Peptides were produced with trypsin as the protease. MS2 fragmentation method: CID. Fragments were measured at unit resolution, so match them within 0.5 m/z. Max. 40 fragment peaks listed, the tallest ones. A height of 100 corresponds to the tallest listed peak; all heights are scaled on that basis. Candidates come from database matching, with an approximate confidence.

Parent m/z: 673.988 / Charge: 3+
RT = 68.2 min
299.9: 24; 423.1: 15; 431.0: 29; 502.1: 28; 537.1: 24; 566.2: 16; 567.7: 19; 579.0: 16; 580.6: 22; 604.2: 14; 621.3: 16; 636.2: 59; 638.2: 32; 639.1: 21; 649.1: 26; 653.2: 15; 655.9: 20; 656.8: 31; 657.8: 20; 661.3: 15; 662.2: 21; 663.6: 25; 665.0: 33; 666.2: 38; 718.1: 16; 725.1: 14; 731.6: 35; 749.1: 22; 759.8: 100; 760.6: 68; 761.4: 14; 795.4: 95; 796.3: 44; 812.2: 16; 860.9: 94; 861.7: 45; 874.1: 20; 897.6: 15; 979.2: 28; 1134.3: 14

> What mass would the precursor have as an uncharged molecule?
2018.942 Da; that is (m/z − 1.00728) times 3.

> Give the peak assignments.
b3: 299.9
y3: 423.1
b4: 431.0
b5: 502.1
y4: 537.1
y10++: 580.6
b12++: 636.2
y11++: 638.2
y12++: 731.6
y6: 749.1
y13++: 759.8
y14++: 795.4
y15++: 860.9

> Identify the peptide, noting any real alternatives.
(+42.01)-GSLMAGWDSPVKDPNFEK
Match probability: 99%